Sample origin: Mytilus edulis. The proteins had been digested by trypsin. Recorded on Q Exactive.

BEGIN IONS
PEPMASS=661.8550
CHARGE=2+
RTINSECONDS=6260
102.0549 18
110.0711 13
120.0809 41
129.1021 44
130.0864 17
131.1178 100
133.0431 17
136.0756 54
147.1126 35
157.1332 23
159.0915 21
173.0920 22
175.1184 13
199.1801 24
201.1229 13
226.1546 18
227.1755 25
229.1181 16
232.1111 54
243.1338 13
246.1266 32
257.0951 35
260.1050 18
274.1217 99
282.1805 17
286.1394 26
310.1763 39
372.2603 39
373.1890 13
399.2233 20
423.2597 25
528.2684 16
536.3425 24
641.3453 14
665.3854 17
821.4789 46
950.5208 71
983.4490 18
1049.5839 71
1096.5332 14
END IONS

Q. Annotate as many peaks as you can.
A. y1 147.1126 | y2 310.1763 | y3 423.2597 | y4 536.3425 | y5 665.3854 | y7 821.4789 | y8 950.5208 | y9 1049.5839 | b2 274.1217 | b3 373.1890 | y1-H2O 129.1021 | y1-NH3 130.0864 | a2 246.1266 | internal LL-CO 199.1801 | internal VE-CO 201.1229 | internal LL 227.1755 | internal VE 229.1181 | internal C(cam)V-CO 232.1111 | internal EL 243.1338 | internal C(cam)V 260.1050 | internal VEG 286.1394 | internal GVEL 399.2233 | imm(E) 102.0549 | imm(C(cam)) 133.0431 | imm(Y) 136.0756

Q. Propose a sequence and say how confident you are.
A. LC(cam)VEGVELLYK
Certainty: 99%

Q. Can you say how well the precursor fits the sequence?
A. Calc. m/z 661.8549, error +0.2 ppm.

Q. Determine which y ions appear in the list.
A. y1, y2, y3, y4, y5, y7, y8 and y9.

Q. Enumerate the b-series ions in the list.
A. b2 and b3.